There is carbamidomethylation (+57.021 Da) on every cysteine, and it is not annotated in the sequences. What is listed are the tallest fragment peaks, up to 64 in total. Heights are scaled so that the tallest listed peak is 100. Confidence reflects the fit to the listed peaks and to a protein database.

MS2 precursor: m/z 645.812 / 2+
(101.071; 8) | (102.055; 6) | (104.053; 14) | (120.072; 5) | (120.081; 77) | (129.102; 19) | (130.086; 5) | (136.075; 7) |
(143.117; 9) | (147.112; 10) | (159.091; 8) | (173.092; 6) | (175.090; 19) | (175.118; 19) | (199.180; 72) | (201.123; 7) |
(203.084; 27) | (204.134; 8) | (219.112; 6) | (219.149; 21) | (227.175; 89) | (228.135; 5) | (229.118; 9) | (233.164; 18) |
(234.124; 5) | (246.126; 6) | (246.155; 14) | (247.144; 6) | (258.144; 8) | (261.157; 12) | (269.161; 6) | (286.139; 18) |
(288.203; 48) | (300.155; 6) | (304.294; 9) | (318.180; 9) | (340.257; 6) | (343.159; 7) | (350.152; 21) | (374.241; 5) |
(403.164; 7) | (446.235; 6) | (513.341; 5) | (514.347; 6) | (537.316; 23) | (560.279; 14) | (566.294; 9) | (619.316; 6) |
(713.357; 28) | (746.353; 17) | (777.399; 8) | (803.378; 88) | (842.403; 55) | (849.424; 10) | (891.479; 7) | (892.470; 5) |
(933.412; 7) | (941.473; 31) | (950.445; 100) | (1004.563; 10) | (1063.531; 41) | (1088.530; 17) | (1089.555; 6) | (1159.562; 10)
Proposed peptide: MAFVEFYDLR
Confidence in the match: almost certain
Modified residues: none
Elemental formula: C61H87N13O16S
Share of listed intensity explained: 34%
Bond coverage: 8 of 9
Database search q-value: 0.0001
Species: Toxoplasma gondii
What each peak is:
mz,ion
102.055,Imm-E
104.053,Imm-M
120.081,Imm-F
136.075,Imm-Y
175.090,a_2
175.118,y_1
203.084,b_2
288.203,y_2
318.180,int AFV
350.152,b_3
566.294,y_4
713.357,y_5
842.403,y_6
941.473,y_7
1088.530,y_8
1159.562,y_9
Apparently also in the isolation window: LLIFGWNAEAR/2 at m/z 645.35, with b_2 227.175, y_2 246.155, b_3 340.257, y_4 446.235, y_5 560.279, y_6 746.353, y_7 803.378, y_8 950.445, y_9 1063.531

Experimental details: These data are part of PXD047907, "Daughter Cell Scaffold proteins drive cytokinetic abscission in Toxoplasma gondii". The sample was prepared from Toxoplasma gondii GT1. Sample conditions: material: tachyzoites. Proteins were digested with trypsin. Acquisition was done on Q Exactive.